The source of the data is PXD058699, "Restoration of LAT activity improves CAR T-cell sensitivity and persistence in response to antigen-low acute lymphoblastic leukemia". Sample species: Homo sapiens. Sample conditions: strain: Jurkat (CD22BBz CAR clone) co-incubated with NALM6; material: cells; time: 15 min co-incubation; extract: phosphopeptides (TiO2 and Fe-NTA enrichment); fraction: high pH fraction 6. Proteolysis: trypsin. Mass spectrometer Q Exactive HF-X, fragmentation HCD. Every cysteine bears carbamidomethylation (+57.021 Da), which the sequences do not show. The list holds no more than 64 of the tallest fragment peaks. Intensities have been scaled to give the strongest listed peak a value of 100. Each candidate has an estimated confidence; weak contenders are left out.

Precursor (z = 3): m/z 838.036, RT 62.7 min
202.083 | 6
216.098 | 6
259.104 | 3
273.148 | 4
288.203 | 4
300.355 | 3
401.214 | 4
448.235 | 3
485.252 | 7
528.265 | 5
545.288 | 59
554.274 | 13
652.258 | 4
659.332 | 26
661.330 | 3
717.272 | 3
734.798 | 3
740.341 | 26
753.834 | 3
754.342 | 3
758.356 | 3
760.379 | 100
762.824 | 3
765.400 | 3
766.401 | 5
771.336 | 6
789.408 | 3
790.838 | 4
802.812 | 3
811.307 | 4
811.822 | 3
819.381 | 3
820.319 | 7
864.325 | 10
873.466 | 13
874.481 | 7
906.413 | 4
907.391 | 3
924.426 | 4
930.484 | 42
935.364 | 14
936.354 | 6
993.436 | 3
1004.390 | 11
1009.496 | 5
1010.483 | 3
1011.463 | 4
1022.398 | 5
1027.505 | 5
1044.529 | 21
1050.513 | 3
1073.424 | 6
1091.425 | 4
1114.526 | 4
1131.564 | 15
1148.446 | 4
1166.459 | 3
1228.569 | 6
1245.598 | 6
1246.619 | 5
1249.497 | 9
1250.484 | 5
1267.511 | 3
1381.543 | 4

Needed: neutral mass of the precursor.
A neutral mass of 2511.086 Da follows from (m/z − 1.00728) × 3.

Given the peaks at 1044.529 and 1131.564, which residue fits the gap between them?
Gap: 87.035 | Match: serine (S) | Residue mass: 87.032

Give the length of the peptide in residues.
Length: 23 residues.

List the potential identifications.
FTVHS[+79.9663]PDASSGTNSNGITNPCIR
Certainty: 0.98
Could also be: none

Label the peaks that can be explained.
202.083 internal-NS | 216.098 internal-TN | 259.104 internal-SNG | 273.148 y4^2+ | 288.203 y2 | 448.235 y3 | 485.252 b4 | 528.265 y4-NH3 | 545.288 y4 | 554.274 b5-H3PO4 | 652.258 b5 | 659.332 y5 | 734.798 b14^2+ | 760.379 y6 | 771.336 b16-H3PO4^2+ | 811.307 b16-H2O^2+ | 811.822 b16-NH3^2+ | 820.319 b16^2+ | 864.325 b7 | 873.466 y7 | 924.426 b9-H3PO4 | 930.484 y8 | 935.364 b8 | 1004.390 b9-H2O | 1011.463 b10-H3PO4 | 1022.398 b9 | 1027.505 y9-NH3 | 1044.529 y9 | 1091.425 b10-H2O | 1114.526 y10-NH3 | 1131.564 y10 | 1148.446 b11-H2O | 1166.459 b11 | 1228.569 y11-NH3 | 1245.598 y11 | 1249.497 b12-H2O | 1267.511 b12 | 1381.543 b13

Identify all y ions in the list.
y2, y3, y4, y5, y6, y7, y8, y9, y10 and y11.

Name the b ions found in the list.
b4, b5, b7, b8, b9, b11, b12, b13, b14 and b16.

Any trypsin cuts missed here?
No site was missed.